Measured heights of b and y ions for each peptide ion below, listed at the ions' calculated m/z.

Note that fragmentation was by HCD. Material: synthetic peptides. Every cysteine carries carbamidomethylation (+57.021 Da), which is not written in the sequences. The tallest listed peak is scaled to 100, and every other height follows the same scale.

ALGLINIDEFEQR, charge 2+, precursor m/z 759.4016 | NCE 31
175.119 12 = y1 / 185.128 19 = b2 / 242.150 64 = b3 / 303.178 12 = y2 / 355.234 43 = b4 /
432.220 5 = y3 / 468.318 7 = b5 / 579.289 12 = y4 / 582.361 5 = b6 / 708.331 20 = y5 /
823.358 60 = y6 / 936.442 31 = y7 / 1050.485 100 = y8 / 1163.569 58 = y9 / 1276.653 5 = y10 /
1333.675 17 = y11

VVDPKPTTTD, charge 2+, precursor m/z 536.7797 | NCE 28
134.045 11 = y1 / 199.144 61 = b2 / 235.092 18 = y2 / 314.171 34 = b3 / 380.198 7 = y7^2+ /
437.711 6 = y8^2+ / 470.261 3 = b9^2+ / 487.245 5 = y9^2+ / 534.241 13 = y5 / 662.336 7 = y6 /
737.419 2 = b7 / 759.388 100 = y7 / 838.467 11 = b8 / 874.415 70 = y8 / 939.515 4 = b9 /
973.484 7 = y9

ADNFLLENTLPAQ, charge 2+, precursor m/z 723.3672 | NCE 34
147.076 46 = y1 / 187.071 2 = b2 / 218.114 25 = y2 / 301.114 12 = b3 / 315.166 100 = y3 /
428.250 5 = y4 / 448.183 10 = b4 / 561.267 8 = b5 / 674.351 3 = b6 / 803.393 2 = b7 /
1018.484 1 = b9

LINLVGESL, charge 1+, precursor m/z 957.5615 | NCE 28
219.134 4 = y2 / 227.175 7 = b2 / 341.218 100 = b3 / 348.177 1 = y3 / 405.198 3 = y4 /
454.302 87 = b4 / 504.266 19 = y5 / 553.371 34 = b5 / 610.392 9 = b6 / 617.350 8 = y6 /
731.393 6 = y7 / 739.435 16 = b7 / 826.467 9 = b8

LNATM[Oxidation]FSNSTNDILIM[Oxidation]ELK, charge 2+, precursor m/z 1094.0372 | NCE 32
147.113 15 = y1 / 228.134 60 = b2 / 260.197 32 = y2 / 299.171 34 = b3 / 389.239 18 = y3 /
400.219 16 = b4 / 536.275 100 = y4 / 547.254 16 = b5 / 649.359 66 = y5 / 694.323 7 = b6 /
762.443 55 = y6 / 781.355 8 = b7 / 875.527 24 = y7 / 895.398 8 = b8 / 990.554 15 = y8 /
1104.597 23 = y9 / 1205.645 24 = y10 / 1292.677 29 = y11 / 1312.547 5 = b12 / 1406.720 25 = y12 /
1493.752 32 = y13 / 1640.820 21 = y14 / 1787.855 7 = y15

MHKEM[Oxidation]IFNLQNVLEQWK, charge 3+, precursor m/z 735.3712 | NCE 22
580.783 50 = b9^2+ / 590.293 25 = y4 / 644.812 100 = b10^2+ / 701.834 50 = b11^2+ / 703.377 75 = y5 /
751.368 75 = b12^2+ / 802.446 25 = y6 / 807.910 25 = b13^2+ / 916.489 75 = y7 / 1044.547 25 = y8

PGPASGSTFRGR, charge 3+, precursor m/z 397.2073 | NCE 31
155.081 15 = b2 / 175.119 6 = y1 / 232.140 2 = y2 / 390.709 4 = y7^2+ / 434.225 28 = y8^2+ /
469.744 38 = y9^2+ / 518.270 47 = y10^2+ / 535.310 1 = y4 / 546.781 100 = y11^2+ / 636.358 1 = y5 /
780.411 1 = y7 / 867.443 2 = y8 / 938.480 1 = y9

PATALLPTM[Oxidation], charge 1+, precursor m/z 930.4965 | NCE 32
166.053 13 = y1 / 169.097 7 = b2 / 267.101 10 = y2 / 270.145 25 = b3 / 341.182 54 = b4 /
364.154 71 = y3 / 454.266 100 = b5 / 477.238 19 = y4 / 567.350 28 = b6 / 664.403 2 = b7

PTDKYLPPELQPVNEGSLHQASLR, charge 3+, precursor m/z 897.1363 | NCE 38
175.119 32 = y1 / 199.108 27 = b2 / 314.135 31 = b3 / 356.198 6 = y6^2+ / 375.235 8 = y3 /
408.219 5 = b7^2+ / 442.230 40 = b4 / 446.272 18 = y4 / 574.331 27 = y5 / 605.293 33 = b5 /
704.371 6 = y13^2+ / 711.390 30 = y6 / 718.377 39 = b6 / 815.430 8 = b7 / 824.474 11 = y7 /
911.506 10 = y8 / 912.483 6 = b8 / 968.527 49 = y9 / 986.516 13 = y18^2+ / 1041.525 12 = b9 /
1097.570 20 = y10 / 1154.609 10 = b10 / 1211.613 47 = y11 / 1310.681 8 = y12 / 1407.734 100 = y13 /
1535.792 5 = y14

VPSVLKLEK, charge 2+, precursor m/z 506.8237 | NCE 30
147.113 5 = y1 / 197.128 7 = b2 / 276.155 1 = y2 / 284.160 4 = b3 / 389.239 3 = y3 /
408.763 4 = y7^2+ / 457.289 100 = y8^2+ / 517.334 3 = y4 / 630.419 8 = y5 / 729.487 6 = y6 /
816.519 23 = y7 / 913.572 10 = y8

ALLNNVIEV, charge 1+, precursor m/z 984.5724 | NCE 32
185.128 25 = b2 / 298.213 19 = b3 / 360.213 5 = y3 / 412.255 19 = b4 / 526.298 44 = b5 /
625.367 100 = b6 / 738.451 9 = b7 / 867.493 6 = b8

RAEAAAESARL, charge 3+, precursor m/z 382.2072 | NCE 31
132.102 13 = y1 / 228.146 3 = b2 / 288.203 6 = y2 / 357.188 32 = b3 / 359.240 16 = y3 /
428.225 69 = b4 / 446.272 83 = y4 / 499.262 100 = b5 / 570.299 37 = b6 / 575.315 55 = y5 /
646.352 23 = y6 / 717.389 3 = y7 / 786.374 4 = b8

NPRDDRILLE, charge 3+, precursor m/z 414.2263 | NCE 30
148.060 44 = y1 / 261.145 6 = y2 / 377.683 27 = b6^2+ / 434.225 29 = b7^2+ / 483.231 5 = b4 /
490.767 100 = b8^2+ / 547.309 47 = b9^2+ / 563.814 15 = y9^2+

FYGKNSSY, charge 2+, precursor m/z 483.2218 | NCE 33
182.081 35 = y1 / 269.113 12 = y2 / 311.139 11 = b2 / 368.160 1 = b3 / 409.688 2 = y7^2+ /
470.188 8 = y4 / 598.283 10 = y5 / 610.298 4 = b5 / 655.305 100 = y6 / 697.330 4 = b6 /
784.362 4 = b7 / 818.368 36 = y7